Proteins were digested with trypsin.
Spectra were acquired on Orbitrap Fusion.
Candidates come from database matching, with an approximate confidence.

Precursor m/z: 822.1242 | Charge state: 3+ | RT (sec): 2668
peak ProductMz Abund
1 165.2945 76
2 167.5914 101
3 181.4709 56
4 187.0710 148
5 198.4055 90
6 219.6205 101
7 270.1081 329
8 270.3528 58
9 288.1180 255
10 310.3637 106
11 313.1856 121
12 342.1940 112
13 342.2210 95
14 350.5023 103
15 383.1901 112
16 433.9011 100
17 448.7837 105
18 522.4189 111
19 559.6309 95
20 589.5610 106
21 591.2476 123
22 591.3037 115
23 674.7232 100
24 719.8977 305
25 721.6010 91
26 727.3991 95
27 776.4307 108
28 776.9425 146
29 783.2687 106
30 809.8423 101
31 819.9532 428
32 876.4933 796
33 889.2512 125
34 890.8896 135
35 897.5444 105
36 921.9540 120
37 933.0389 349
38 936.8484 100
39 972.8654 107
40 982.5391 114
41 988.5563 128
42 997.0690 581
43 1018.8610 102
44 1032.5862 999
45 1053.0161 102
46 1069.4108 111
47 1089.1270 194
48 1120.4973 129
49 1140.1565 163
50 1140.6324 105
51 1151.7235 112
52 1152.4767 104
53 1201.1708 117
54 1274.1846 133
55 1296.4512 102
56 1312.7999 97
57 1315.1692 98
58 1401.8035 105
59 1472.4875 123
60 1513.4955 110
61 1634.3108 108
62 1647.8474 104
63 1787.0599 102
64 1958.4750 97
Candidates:
1. DATIAQLISLGAARTPVQNQQLR | 90%
Theoretical neutral mass: 2463.3558 Da
Precursor mass error: -2.0 ppm
Intensity explained: 49%
Bonds covered: 10 of 22
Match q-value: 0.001
Precursor neutral mass: 2463.351 Da
Order not fixed by the main ion series: D1-A2, G11-T15, P16-R23
Fragment annotation: 982.5391 y8, 719.8977 y13++, 776.4307 y14++, 819.9532 y15++, 876.4933 y16++, 933.0389 y17++, 997.0690 y18++, 1032.5862 y19++, 1089.1270 y20++, 187.0710 b2, 288.1180 b3, 988.5563 y18-NH3++, 270.1081 b3-H2O, 383.1901 b4-H2O, 313.1856 int IAQ